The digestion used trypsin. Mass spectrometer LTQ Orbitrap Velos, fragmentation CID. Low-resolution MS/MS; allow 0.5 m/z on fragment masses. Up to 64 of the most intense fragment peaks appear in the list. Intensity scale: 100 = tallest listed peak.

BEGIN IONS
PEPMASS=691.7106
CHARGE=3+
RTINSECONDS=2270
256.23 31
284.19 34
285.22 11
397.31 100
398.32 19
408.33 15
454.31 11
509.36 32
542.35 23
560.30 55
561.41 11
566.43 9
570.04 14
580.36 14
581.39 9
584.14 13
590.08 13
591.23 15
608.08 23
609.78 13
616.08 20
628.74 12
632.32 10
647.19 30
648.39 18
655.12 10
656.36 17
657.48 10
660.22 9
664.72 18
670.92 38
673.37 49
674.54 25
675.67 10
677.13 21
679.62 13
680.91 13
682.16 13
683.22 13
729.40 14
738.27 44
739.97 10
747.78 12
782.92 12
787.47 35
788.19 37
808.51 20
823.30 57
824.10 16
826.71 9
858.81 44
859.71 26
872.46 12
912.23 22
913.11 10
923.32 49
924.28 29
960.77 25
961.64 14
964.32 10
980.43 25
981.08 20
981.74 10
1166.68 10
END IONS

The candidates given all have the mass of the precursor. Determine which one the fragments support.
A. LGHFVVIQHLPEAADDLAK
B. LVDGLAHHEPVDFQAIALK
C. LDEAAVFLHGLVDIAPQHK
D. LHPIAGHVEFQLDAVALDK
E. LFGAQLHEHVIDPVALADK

Which one? C, LDEAAVFLHGLVDIAPQHK. How many b and y ions match? 5 for A, 4 for B, 19 for C, 7 for D and 6 for E.

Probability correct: 99%
Explained peaks: y2 at 284.19; y4 at 509.36; y5 at 580.36; b11^2 at 584.14; y11^2 at 608.08; y12^2 at 664.72; b13-H2O^2 at 682.16; y13^2 at 738.27; b14^2 at 747.78; b15^2 at 782.92; y14^2 at 787.47; y7 at 808.51; y15^2 at 823.30; y16^2 at 858.81; y17^2 at 923.32; b18^2 at 964.32; y18^2 at 980.43; b11 at 1166.68